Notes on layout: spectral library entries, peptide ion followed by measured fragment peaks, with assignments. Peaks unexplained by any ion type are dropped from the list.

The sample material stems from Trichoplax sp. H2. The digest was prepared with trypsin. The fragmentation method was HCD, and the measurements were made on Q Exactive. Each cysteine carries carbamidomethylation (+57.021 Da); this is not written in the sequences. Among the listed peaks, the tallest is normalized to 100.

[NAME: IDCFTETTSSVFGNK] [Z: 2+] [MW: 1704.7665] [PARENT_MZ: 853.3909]
m/z,Relative,Ion
120.081,66.3,immonium F
129.102,81.1,y1-H2O
130.086,20.3,y1-NH3
133.043,96.0,immonium C(cam)
147.112,42.5,y1
201.122,15.9,a2
229.117,45.1,b2
261.154,13.3,y2
318.176,59.8,y3
389.147,91.0,b3
465.246,100.0,y4
651.344,15.7,y6
738.376,37.7,y7
839.422,48.8,y8
940.476,89.7,y9
1069.511,56.6,y10
1170.563,75.4,y11
1317.624,20.1,y12
1477.671,13.8,y13
END
ID confidence: secure, 99%

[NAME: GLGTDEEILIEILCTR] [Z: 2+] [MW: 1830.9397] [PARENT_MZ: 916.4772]
m/z,Relative,Ion
131.081,4.6,int. GT-CO
141.064,3.5,int. GT-H2O
143.117,21.5,a2
159.075,5.3,int. GT
171.112,13.4,b2
175.118,17.5,y1
215.138,4.0,int. EI-CO
217.080,3.7,int. TD
228.133,9.5,b3
243.133,4.2,int. EI
245.075,6.3,int. DE
256.091,7.4,int. GTD-H2O
259.091,3.5,int. EE
274.102,3.6,int. GTD
276.165,8.3,y2
311.169,4.3,b4-H2O
329.179,7.3,b4
346.122,3.2,int. TDE
356.216,4.0,int. EIL
372.175,3.6,int. EEI
374.117,8.2,int. DEE
387.186,2.8,int. LGTD
403.143,3.7,int. GTDE
419.168,3.0,y3-NH3
426.197,8.7,b5-H2O
436.195,34.8,y3
444.207,8.8,b5
475.164,3.7,int. TDEE
487.199,3.2,int. DEEI
549.278,35.7,y4
662.362,37.9,y5
674.295,3.4,a7
684.277,16.7,b7-H2O
702.288,12.1,b7
773.390,4.5,y6-H2O
787.382,6.6,a8
791.403,83.7,y6
797.363,15.1,b8-H2O
815.374,15.6,b8
900.458,3.1,a9
904.487,79.1,y7
907.468,3.7,precursor-H2O^2
910.445,11.3,b9-H2O
928.455,8.3,b9
1017.569,100.0,y8
1023.530,3.7,b10-H2O
1041.537,3.4,b10
1130.652,41.1,y9
1259.696,21.6,y10
1388.736,15.0,y11
1503.762,21.0,y12
1661.836,6.8,y14
END
ID confidence: secure, 99%

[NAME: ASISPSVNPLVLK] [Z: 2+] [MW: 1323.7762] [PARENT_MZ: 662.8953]
m/z,Relative,Ion
129.102,40.5,y1-H2O
130.086,23.0,y1-NH3
131.081,12.2,a2
147.112,32.7,y1
159.076,17.2,b2
244.165,5.0,a3
254.149,66.3,b3-H2O
260.196,19.2,y2
266.151,3.8,int. PSV-H2O
272.160,12.5,b3
284.158,10.5,int. PSV
288.155,13.4,int. SIS
310.213,3.7,int. PLV
325.187,3.5,int. NPL
341.180,13.4,b4-H2O
359.192,32.0,b4
359.265,4.4,y3
398.204,3.6,int. PSVN
424.255,8.4,int. VNPL
483.802,68.5,y9^2
527.317,16.5,y10^2
569.403,26.3,y5
608.339,5.3,int. PSVNPL
683.441,13.3,y6
782.510,10.2,y7
869.545,19.2,y8
966.595,100.0,y9
1053.626,29.0,y10
END
ID confidence: secure, 99%